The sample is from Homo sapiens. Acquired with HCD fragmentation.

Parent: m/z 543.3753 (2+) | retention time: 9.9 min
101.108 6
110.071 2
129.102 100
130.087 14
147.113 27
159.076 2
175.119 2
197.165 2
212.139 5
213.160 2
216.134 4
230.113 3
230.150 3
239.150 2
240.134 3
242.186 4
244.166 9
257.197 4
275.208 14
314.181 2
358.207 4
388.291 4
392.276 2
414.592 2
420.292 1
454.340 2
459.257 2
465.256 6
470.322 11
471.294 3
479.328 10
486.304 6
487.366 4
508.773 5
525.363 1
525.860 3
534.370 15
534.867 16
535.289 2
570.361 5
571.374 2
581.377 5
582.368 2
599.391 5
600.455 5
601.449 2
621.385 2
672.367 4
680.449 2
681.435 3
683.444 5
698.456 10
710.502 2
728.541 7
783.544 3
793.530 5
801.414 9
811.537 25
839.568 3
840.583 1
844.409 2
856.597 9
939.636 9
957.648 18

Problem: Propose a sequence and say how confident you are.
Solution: KTQKIVIKK
Match probability: 99%

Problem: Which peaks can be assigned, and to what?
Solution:
a1	101.108
y1-H2O	129.102
y1-NH3	130.087
y1	147.113
b2-H2O	212.139
IV internal	213.160
TQ internal	230.113
b2	230.150
KI internal	242.186
y2-H2O	257.197
y2	275.208
b3	358.207
y3	388.291
y7-NH3++	420.292
KIVI internal	454.340
b8++	470.322
TQKI internal	471.294
y8++	479.328
b4	486.304
y4	487.366
p-H2O++	534.370
p-NH3++	534.867
b5-H2O	581.377
b5-NH3	582.368
b5	599.391
b6-H2O	680.449
b6-NH3	681.435
b6	698.456
y6	728.541
a7	783.544
b7-H2O	793.530
b7	811.537
y7-NH3	839.568
y7	856.597
b8	939.636
y8	957.648

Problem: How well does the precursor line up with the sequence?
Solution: Compared with the calculated m/z (543.3739), the error amounts to +2.6 ppm.

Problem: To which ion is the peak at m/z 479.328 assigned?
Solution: At m/z 479.328 the ion is y8++, which denotes the last 8 residues (TQKIVIKK), charge 2+.

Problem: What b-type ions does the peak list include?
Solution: b2, b3, b4, b5, b6, b7 and b8.

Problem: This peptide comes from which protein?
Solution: Receptor-binding cancer antigen expressed on SiSo cells (EBAG9, O00559), residues 104 to 112.